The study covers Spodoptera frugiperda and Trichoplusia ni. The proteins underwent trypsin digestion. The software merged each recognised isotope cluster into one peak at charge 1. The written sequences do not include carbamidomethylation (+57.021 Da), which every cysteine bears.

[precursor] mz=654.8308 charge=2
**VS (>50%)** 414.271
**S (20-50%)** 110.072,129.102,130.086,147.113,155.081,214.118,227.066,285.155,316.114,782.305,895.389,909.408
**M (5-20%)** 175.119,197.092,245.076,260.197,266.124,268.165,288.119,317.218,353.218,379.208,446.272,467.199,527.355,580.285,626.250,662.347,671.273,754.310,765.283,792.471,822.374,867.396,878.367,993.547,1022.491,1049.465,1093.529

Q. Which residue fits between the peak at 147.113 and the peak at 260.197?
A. Spacing 113.084 -> leucine or isoleucine (L/I), residue mass 113.084.

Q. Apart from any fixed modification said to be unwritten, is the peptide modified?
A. Yes (acetylation on the N-terminus).

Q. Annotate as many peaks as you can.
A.
| m/z | ion |
|---|---|
| 147.113 | y1+ +K |
| 260.197 | y2+ +L |
| 317.218 | y3+ +G |
| 414.271 | y4+ +P |
| 527.355 | y5+ +I |
| 792.471 | y7+ +HQ |
| 993.547 | y9+ +SN |
| 245.076 | b2+ +(+42.01)-SD |
| 316.114 | b3+ +A |
| 782.305 | b7+ |
| 895.389 | b8+ +I |
| 1049.465 | b10+ +PG |
| 129.102 | y1-H2O+ |
| 130.086 | y1-NH3+ |
| 227.066 | b2-H2O+ |
| 765.283 | b7-NH3+ |
| 878.367 | b8-NH3+ |
| 288.119 | a3+ |
| 754.310 | a7+ |
| 867.396 | a8+ |
| 155.081 | int(PG) |
| 266.124 | int(HQ) |
| 268.165 | int(IPG) |
| 379.208 | int(HQI) |
| 467.199 | int(SNHQ) |
| 110.072 | immonium H |

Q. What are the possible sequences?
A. (+42.01)-SDASNHQIPGLK
Est. probability: 0.99

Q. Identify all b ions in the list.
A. b2, b3, b7, b8 and b10.